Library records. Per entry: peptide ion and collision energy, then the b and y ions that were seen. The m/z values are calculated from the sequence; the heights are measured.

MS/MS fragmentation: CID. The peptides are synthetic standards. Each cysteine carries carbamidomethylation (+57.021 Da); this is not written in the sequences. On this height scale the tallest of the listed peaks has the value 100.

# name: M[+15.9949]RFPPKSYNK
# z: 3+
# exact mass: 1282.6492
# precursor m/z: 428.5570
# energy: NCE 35
m/z,abundance,Ion
1023.5081,0.2,b(8)
860.4447,0.2,b(7)
833.4516,0.5,y(7)
773.4127,2.9,b(6)
736.3988,11.2,y(6)
645.3177,1.3,b(5)
639.3461,12.8,y(5)
569.2791,49.1,b(9)²⁺
568.8142,11.6,y(9)²⁺
548.2650,13.7,b(4)
512.2577,19.0,b(8)²⁺
511.2511,72.4,y(4)
451.2122,75.1,b(3)
424.2191,0.4,y(3)
417.2294,100.0,y(7)²⁺
387.2100,14.9,b(6)²⁺
368.7030,5.0,y(6)²⁺
323.1625,18.2,b(5)²⁺
320.1767,2.9,y(5)²⁺
304.1438,10.9,b(2)
274.6361,12.9,b(4)²⁺
256.1292,2.0,y(4)²⁺
226.1097,25.5,b(3)²⁺
212.6132,3.3,y(3)²⁺
147.1128,10.5,y(1)
131.0815,0.2,y(2)²⁺

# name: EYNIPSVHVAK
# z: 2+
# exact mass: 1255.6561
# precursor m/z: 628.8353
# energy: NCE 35
m/z,abundance,Ion
1127.6207,0.1,y(10)
1110.5579,1.5,b(10)
1039.5208,1.8,b(9)
964.5574,5.6,y(9)
940.4523,0.8,b(8)
850.5145,4.8,y(8)
803.3934,1.1,b(7)
737.4304,100.0,y(7)
704.3250,0.1,b(6)
640.3777,1.6,y(6)
617.2930,1.0,b(5)
564.3140,2.5,y(10)²⁺
553.3456,0.6,y(5)
520.2640,13.9,b(9)²⁺
520.2402,13.9,b(4)
482.7823,2.6,y(9)²⁺
470.7298,0.3,b(8)²⁺
454.2773,3.1,y(4)
425.7609,0.6,y(8)²⁺
407.1561,16.2,b(3)
369.2189,1.2,y(7)²⁺
317.2183,0.5,y(3)
293.1132,3.6,b(2)
277.1765,0.7,y(5)²⁺
218.1499,0.8,y(2)

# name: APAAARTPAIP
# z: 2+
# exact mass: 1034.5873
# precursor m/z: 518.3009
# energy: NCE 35
m/z,abundance,Ion
920.5312,39.9,b(10)
867.5047,1.2,y(9)
807.4471,4.5,b(9)
796.4676,0.9,y(8)
736.4100,1.2,b(8)
725.4304,1.7,y(7)
654.3933,1.3,y(6)
639.3573,1.7,b(7)
538.3096,0.7,b(6)
498.2922,2.9,y(5)
482.7823,4.3,y(10)²⁺
460.7693,100.0,b(10)²⁺
434.2560,0.8,y(9)²⁺
404.2272,2.3,b(9)²⁺
398.7374,0.8,y(8)²⁺
397.2445,1.7,y(4)
382.2085,0.7,b(5)
368.7086,2.5,b(8)²⁺
363.2189,0.2,y(7)²⁺
320.1823,0.3,b(7)²⁺
311.1714,1.7,b(4)
300.1918,0.8,y(3)
269.6584,0.3,b(6)²⁺
240.1343,1.7,b(3)
229.1547,1.4,y(2)
169.0972,1.2,b(2)

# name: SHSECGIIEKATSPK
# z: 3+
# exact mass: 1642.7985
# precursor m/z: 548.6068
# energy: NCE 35
m/z,abundance,Ion
1212.5677,0.1,b(11)
1203.6401,0.1,y(11)
1141.5306,0.1,b(10)
1043.6095,0.6,y(10)
1013.4357,2.9,b(9)
986.5881,0.3,y(9)
884.3931,3.9,b(8)
873.5040,5.5,y(8)
778.8905,0.5,y(14)²⁺
771.3090,9.1,b(7)
760.4199,7.0,y(7)
749.3538,1.7,b(14)²⁺
710.3610,100.0,y(13)²⁺
700.8274,2.8,b(13)²⁺
666.8450,15.1,y(12)²⁺
658.2250,7.9,b(6)
657.3113,1.4,b(12)²⁺
631.3774,8.0,y(6)
602.3237,8.7,y(11)²⁺
601.2035,1.5,b(5)
571.2690,0.6,b(10)²⁺
503.2824,7.8,y(5)
493.7977,1.1,y(9)²⁺
442.7002,1.7,b(8)²⁺
441.1729,1.4,b(4)
437.2556,6.9,y(8)²⁺
432.2453,2.2,y(4)
386.1581,0.7,b(7)²⁺
380.7136,1.2,y(7)²⁺
331.1976,1.6,y(3)
316.1923,2.2,y(6)²⁺
312.1302,1.9,b(3)
252.1448,0.2,y(5)²⁺
244.1656,3.0,y(2)
225.0982,17.6,b(2)
221.0901,0.1,b(4)²⁺
166.1024,0.1,y(3)²⁺